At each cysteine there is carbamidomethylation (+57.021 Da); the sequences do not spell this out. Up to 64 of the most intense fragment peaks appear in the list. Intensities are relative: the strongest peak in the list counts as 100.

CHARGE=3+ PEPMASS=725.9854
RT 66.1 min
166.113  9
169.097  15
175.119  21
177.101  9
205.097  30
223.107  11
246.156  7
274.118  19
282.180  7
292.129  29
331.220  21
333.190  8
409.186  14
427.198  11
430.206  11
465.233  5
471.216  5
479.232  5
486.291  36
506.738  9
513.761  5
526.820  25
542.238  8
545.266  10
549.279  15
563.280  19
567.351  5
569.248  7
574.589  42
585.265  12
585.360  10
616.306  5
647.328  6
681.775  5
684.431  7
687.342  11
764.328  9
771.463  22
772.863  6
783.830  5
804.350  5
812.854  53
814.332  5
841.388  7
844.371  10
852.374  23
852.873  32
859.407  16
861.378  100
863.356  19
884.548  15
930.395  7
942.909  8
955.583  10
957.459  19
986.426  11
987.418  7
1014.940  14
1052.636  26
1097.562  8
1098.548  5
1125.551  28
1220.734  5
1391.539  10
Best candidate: FGSYPPFQDYDSYYDRR, probability 99%
PTMs: none | Calculated mass: 2174.9334 Da | Error: +0.5 ppm | Bond coverage: 10 of 16 | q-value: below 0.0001
Fragment ions: 175.119 [y1 +R] | 331.220 [y2 +R] | 166.113 [y2(2+)] | 859.407 [y6] | 430.206 [y6(2+)] | 569.248 [y8(2+) +YD] | 764.328 [y11(2+) +FQD] | 812.854 [y12(2+) +P] | 861.378 [y13(2+) +P] | 942.909 [y14(2+) +Y] | 986.426 [y15(2+) +S] | 1014.940 [y16(2+) +G] | 205.097 [b2 +FG] | 292.129 [b3 +S] | 841.388 [y6-18] | 852.374 [y13-18(2+)] | 852.873 [y13-17(2+)] | 274.118 [b3-18] | 177.101 [a2] | 585.265 [internal-PPFQD]

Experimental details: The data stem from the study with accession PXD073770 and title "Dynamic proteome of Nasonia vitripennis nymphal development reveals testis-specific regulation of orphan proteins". Taxonomy: Nasonia vitripennis. Enzymatic digestion was performed using trypsin. Spectra were acquired on Q Exactive HF.